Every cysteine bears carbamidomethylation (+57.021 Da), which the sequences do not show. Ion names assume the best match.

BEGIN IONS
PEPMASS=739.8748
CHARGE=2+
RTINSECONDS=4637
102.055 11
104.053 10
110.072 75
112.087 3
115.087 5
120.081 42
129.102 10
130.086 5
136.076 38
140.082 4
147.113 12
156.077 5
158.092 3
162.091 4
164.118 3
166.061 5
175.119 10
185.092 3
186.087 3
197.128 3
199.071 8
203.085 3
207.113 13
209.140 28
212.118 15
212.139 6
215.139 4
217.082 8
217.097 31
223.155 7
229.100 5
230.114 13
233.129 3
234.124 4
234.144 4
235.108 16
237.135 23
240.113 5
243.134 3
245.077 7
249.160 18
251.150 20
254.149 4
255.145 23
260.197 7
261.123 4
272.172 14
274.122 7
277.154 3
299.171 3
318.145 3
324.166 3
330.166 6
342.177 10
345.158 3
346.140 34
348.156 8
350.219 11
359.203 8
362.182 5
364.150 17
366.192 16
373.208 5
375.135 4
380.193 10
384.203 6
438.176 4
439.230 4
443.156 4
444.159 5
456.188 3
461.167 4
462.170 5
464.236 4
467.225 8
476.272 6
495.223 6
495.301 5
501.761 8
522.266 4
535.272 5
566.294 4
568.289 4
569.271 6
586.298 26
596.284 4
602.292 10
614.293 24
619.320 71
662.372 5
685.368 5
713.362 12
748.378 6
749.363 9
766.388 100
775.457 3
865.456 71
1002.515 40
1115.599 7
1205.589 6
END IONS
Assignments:
102.055	Imm-E
110.072	Imm-H
112.087	Imm-R-17
120.081	Imm-F
136.076	Imm-Y
158.092	y1-17
175.119	y1
185.092	int(SP)
199.071	int(SE-18)
207.113	a2
209.140	int(HV-28)
215.139	int(EL-28)
217.082	int(SE)
217.097	b2-18
223.155	int(LH-28)
233.129	int(PY-28)
235.108	b2
237.135	int(HV)
243.134	int(EL)
251.150	int(LH)
255.145	y2-17
261.123	int(PY)
272.172	y2
330.166	int(SEL)
342.177	y3-17
346.140	b3-18
348.156	int(PYS)
350.219	int(LHV)
359.203	y3
362.182	int(ELH-18)
364.150	b3
380.193	int(ELH)
384.203	int(HVF)
467.225	int(SELH)
495.223	int(FPYS)
501.761	y8(2+)
522.266	y4
586.298	a5
596.284	b5-18
602.292	y5-17
614.293	b5
619.320	y5
685.368	a6
713.362	b6
748.378	y6-18
749.363	y6-17
766.388	y6
865.456	y7
1002.515	y8
1115.599	y9
Assignment: FSELHVFPYSPR [very high]
Mods: none
Formula: C71H99N17O18
Error: -0.2 ppm
Observed mass: 1477.735 Da
Another precursor seems to contribute: AAMALNMEIATESK (2+), giving y1 147.113, y2 234.144, b3 274.122, b4 345.158, y4 464.236, y5 535.272

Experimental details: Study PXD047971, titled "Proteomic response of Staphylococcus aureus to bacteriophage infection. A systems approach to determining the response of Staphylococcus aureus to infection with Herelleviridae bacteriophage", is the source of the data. Sampled organism(s): Staphylococcus aureus. The sample: strain: SA191REV (sequence type 239); material: cells; medium: LB. The protease here was trypsin. Note that the instrument was Q Exactive HF.